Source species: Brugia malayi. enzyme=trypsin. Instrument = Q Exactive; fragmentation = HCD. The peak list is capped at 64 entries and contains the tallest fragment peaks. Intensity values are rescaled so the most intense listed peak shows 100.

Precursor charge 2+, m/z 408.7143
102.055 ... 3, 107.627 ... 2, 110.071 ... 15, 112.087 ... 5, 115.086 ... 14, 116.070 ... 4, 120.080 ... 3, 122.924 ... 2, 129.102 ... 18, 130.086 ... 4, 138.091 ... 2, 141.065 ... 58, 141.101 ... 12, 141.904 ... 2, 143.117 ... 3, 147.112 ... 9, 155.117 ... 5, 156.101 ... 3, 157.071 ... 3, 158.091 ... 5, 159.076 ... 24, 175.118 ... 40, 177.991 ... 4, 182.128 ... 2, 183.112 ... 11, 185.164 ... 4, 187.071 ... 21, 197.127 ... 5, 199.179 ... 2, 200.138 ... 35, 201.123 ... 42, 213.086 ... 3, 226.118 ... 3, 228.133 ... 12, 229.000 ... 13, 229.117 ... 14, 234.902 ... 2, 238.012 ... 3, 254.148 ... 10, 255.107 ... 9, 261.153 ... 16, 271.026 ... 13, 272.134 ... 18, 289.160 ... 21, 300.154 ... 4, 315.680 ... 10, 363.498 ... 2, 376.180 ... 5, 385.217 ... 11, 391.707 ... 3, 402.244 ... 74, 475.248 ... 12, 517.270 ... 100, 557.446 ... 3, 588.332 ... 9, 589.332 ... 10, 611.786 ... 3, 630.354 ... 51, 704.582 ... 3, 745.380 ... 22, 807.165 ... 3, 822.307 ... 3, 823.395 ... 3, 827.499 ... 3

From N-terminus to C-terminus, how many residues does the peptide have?
It has 7 residues.

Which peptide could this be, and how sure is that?
ADIDINR (near certain)

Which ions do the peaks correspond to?
175.118 [y1 +R] | 289.160 [y2 +N] | 402.244 [y3 +I] | 517.270 [y4 +D] | 630.354 [y5 +I] | 315.680 [y5^2] | 745.380 [y6 +D] | 187.071 [b2 +AD] | 300.154 [b3 +I] | 158.091 [y1-NH3] | 272.134 [y2-NH3] | 385.217 [y3-NH3] | 159.076 [a2] | 200.138 [internal IN-CO] | 201.123 [internal DI-CO] | 228.133 [internal IN] | 229.117 [internal DI] | 112.087 [R-NH3 immonium]

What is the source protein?
Small ribosomal subunit protein uS13 (Bma-rps-18, A0A1I9FZM2), residues 64 to 70.

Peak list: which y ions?
y1, y2, y3, y4, y5 and y6.